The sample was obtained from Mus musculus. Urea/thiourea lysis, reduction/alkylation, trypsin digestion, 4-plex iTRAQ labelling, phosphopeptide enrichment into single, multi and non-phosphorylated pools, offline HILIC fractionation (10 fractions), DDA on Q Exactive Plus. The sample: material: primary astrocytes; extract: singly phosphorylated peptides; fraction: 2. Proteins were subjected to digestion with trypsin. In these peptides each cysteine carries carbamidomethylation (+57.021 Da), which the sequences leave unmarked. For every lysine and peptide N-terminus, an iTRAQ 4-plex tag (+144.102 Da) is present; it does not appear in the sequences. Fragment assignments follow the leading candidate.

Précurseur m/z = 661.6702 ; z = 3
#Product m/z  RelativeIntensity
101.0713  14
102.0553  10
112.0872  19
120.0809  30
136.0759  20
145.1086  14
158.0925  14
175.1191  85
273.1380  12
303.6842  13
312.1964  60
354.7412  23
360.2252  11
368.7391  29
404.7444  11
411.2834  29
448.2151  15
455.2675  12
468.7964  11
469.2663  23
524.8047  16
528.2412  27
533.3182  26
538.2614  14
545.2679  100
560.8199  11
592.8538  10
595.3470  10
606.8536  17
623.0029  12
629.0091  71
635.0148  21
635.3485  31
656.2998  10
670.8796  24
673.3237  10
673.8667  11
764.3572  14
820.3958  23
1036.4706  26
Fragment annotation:
imm Q: 101.0713
imm E: 102.0553
imm R-NH3: 112.0872
imm F: 120.0809
whole tag: 145.1086
y1-NH3+: 158.0925
y1+: 175.1191
y5++: 273.1380
b4-H3PO4++: 312.1964
b5-H3PO4++: 368.7391
y4+: 448.2151
b7-H3PO4++: 468.7964
y5-NH3+: 528.2412
b8-H3PO4++: 533.3182
y5+: 545.2679
b9-H3PO4++: 606.8536
parent-H3PO4+++: 629.0091
y6-NH3+: 656.2998
b10-H3PO4++: 670.8796
y6+: 673.3237
y7+: 820.3958
y9+: 1036.4706
Best match: RRPS[+79.9663]LLSEFQPGSER [confident, 99%]
PTMs: phosphorylation on S4
Precursor error: +1.6 ppm
Share of listed intensity explained: 69%
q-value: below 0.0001
Species: Mus musculus
Precursor neutral mass: 1981.989 Da